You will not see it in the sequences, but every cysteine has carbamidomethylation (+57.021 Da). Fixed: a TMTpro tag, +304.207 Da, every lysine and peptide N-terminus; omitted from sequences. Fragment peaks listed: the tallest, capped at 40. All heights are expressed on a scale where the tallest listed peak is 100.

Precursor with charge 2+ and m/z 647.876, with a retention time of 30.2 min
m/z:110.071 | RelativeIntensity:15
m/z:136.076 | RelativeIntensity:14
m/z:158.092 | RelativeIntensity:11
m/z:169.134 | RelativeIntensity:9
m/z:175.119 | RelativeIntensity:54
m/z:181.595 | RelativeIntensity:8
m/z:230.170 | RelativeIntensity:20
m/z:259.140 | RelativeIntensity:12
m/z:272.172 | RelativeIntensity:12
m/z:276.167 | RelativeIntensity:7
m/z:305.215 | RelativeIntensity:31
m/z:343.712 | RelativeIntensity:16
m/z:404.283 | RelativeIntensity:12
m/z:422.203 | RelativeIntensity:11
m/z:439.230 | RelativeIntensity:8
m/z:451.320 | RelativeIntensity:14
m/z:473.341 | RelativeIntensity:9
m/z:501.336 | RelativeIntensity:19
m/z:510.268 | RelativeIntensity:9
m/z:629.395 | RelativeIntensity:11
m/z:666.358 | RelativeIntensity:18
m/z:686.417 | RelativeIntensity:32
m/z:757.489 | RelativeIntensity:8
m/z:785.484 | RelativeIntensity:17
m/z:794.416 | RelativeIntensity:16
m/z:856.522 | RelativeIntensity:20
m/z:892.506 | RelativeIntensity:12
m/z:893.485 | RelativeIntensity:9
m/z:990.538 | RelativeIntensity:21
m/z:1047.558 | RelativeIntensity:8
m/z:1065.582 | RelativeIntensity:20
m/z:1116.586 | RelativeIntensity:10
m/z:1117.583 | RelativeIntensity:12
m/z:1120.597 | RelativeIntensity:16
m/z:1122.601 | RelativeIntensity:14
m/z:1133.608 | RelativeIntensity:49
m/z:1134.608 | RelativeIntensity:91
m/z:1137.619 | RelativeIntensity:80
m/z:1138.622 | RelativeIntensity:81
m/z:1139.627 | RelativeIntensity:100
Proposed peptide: PVQGVAYTR, very strong
Chemical formula: C52[13C]7H96N14[15N]2O16
Monoisotopic mass: 1293.7366 Da
Matched intensity: 34%
Backbone bonds with an ion: 8 of 8
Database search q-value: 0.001
Precursor neutral mass: 1293.737 Da
Residues whose order the peaks leave open: none
Fragment assignments:
- 136.076: immonium Y
- 158.092: y(1)-NH3
- 175.119: y(1)
- 259.140: y(2)-NH3
- 276.167: y(2)
- 305.215: whole tag
- 422.203: y(3)-NH3
- 439.230: y(3)
- 473.341: a(2)
- 501.336: b(2)
- 510.268: y(4)
- 629.395: b(3)
- 666.358: y(6)
- 686.417: b(4)
- 757.489: a(5)
- 785.484: b(5)
- 794.416: y(7)
- 856.522: b(6)
- 893.485: y(8)

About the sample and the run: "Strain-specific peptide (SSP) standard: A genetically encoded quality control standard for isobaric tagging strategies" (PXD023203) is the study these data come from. Sample organism: Mus musculus. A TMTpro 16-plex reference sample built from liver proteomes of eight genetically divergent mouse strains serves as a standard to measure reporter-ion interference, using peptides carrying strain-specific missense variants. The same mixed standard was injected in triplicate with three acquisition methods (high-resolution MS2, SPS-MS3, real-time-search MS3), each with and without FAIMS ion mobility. Recorded for this sample: material: liver; mixed channels: liver from 8 mouse strains (129S1/SvImJ, A/J, C57BL/6J, CAST/EiJ, NOD/ShiLtJ, NZO/HlLtJ, PWK/PhJ, WSB/EiJ). Cleavage enzyme: trypsin. Note that the data were acquired on Orbitrap Eclipse with HCD fragmentation.